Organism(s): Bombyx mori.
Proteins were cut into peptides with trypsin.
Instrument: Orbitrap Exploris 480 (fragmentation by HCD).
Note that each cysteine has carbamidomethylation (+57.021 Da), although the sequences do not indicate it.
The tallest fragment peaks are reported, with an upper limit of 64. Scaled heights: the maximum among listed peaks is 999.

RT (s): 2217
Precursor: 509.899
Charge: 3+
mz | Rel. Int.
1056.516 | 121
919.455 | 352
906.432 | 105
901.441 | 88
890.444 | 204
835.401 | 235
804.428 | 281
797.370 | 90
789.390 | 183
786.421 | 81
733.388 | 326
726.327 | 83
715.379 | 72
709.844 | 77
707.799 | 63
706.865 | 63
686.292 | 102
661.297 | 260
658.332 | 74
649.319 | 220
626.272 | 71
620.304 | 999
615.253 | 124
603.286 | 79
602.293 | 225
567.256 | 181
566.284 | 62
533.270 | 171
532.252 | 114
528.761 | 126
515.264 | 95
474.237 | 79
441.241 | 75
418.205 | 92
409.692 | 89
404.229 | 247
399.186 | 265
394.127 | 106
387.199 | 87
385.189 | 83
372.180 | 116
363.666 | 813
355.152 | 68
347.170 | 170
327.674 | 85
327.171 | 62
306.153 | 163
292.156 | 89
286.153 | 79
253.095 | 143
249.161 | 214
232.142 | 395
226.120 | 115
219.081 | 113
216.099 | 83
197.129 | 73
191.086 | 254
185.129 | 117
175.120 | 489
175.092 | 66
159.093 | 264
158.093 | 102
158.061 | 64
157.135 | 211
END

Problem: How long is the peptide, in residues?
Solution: 12 amino acid residues.

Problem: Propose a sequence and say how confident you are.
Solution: LYDDMTKENQDR
Confidence: 0.99
Competing matches: -

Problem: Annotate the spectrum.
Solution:
175.120,y1
418.205,y3
532.252,y4
661.297,y5
789.390,y6
890.444,y7
626.272,y10^2
707.799,y11^2
158.093,y1-NH3
249.161,a2

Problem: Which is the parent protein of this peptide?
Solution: 26S proteasome non-ATPase regulatory subunit 6 (101735567, A0A8R1WN58), residues 65 to 76.